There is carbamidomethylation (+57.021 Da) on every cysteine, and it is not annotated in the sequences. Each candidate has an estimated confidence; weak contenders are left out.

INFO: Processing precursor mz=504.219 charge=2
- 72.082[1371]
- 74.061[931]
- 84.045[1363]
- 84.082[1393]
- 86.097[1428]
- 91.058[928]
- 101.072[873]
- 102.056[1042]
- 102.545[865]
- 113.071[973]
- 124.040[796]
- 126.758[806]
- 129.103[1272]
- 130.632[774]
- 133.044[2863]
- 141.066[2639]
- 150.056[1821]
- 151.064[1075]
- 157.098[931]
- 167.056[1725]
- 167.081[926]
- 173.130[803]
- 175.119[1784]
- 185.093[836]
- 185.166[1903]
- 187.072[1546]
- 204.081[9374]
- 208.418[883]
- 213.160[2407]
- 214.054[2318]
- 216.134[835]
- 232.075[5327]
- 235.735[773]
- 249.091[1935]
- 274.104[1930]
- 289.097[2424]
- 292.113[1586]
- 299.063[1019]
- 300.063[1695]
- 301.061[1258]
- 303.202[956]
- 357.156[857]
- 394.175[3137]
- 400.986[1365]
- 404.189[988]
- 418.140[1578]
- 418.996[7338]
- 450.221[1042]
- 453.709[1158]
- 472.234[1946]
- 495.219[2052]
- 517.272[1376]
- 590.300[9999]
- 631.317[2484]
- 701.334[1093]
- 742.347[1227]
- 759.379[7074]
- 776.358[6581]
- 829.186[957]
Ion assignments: 394.175 is y3 +CSK; 590.300 is y5 +PV; 776.358 is y7 +GE; 232.075 is b2 +CA; 289.097 is b3 +G; 418.140 is b4 +E; 129.103 is y1-H2O; 216.134 is y2-H2O; 701.334 is y6-H2O; 133.044 is a1; 204.081 is a2; 495.219 is p-H2O^2; 72.082 is imm V; 84.045 is imm E-H2O; 84.082 is imm K-NH3; 102.056 is imm E
First choice: CAGEPVCSK
Chance of being right: 0.85
Other contenders: something else, probability 0.15
Modifications: only the fixed ones
Molecular formula: C39H66N12O15S2
Calculated mass: 1006.4212 Da
Matched intensity: 43%
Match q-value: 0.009
Protein match: DUF19 domain-containing protein (CELE_Y57G11B.5, O18224)
Taxon: Caenorhabditis elegans
Neutral mass: 1006.423 Da
Order taken from the database: C1-A2, P5-V6, C7-K9

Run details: Species sampled: Caenorhabditis elegans. Sample details: material: whole worm protein extract; extract: anti-Cy5 immunoprecipitation of probe-labelled proteins, gel band 20-70 kDa. The digestion used trypsin. For these measurements the instrument was Q Exactive and fragmentation was done by HCD.